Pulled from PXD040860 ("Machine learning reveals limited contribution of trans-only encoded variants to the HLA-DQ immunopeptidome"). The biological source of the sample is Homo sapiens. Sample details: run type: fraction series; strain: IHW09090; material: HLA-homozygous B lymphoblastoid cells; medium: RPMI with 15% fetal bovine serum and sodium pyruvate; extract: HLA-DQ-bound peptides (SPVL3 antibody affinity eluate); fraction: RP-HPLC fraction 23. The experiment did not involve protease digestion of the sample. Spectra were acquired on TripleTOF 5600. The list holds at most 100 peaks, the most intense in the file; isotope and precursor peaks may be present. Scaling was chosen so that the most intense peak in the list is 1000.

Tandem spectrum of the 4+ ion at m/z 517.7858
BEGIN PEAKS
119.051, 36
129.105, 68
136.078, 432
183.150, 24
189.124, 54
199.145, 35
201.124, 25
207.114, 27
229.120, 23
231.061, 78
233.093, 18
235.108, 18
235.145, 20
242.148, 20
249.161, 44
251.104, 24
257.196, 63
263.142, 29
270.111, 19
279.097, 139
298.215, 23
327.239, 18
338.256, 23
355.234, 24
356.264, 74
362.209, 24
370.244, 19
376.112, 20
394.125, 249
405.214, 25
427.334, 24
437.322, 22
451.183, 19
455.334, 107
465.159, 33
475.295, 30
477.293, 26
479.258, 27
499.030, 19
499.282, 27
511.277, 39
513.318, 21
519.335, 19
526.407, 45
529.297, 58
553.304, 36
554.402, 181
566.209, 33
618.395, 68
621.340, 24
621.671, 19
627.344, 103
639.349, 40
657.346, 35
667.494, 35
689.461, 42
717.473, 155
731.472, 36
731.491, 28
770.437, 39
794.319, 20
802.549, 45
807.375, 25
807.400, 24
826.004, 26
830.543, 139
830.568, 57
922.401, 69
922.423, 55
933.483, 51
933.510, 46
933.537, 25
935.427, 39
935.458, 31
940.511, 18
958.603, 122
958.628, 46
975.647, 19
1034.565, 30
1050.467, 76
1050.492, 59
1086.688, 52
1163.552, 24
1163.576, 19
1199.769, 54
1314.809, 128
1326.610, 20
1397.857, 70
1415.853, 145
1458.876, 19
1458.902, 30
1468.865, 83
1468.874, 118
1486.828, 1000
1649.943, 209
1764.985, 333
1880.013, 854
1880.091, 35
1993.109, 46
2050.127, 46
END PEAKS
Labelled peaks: imm Y = 136.08, y2 = 189.12, int(VV) = 199.15, int(AY-CO) = 207.11, int(DD) = 231.06, int(AY) = 235.11, int(LQ) = 242.15, int(YD-CO) = 251.10, b2 = 257.20, int(YD) = 279.10, int(KVV) = 327.24, b3-H2O = 338.26, b3 = 356.26, int(VVY) = 362.21, int(LQK) = 370.24, int(YDD) = 394.13, int(YLQ) = 405.21, a4 = 427.33, b4-H2O = 437.32, int(DTAY) = 451.18, b4 = 455.33, int(AYDD) = 465.16, a5 = 526.41, b5 = 554.40, b16+++ = 627.34, b6 = 717.47, a7 = 802.55, y14++ = 807.40, b7 = 830.54, b16++ = 940.51, b8 = 958.60, prec++ = 1034.57, b9 = 1086.69, b10 = 1199.77, b11 = 1314.81, b12-H2O = 1397.86, b12 = 1415.85, b13-H2O = 1468.87, b14 = 1649.94, b15 = 1764.99, b16 = 1880.01, b17 = 1993.11
ID: KKVVVYLQKLDTAYDDLG
P(correct): 0.99
Elemental formula: C95H154N22O29
Monoisotopic mass: 2067.1252 Da
Error: -5.4 ppm
Bond coverage: 15 of 17
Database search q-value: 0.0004
From protein: Dipeptidyl peptidase 1 (CTSC, P53634)
Taxon: Homo sapiens
Stretches of unproven order: A13-Y14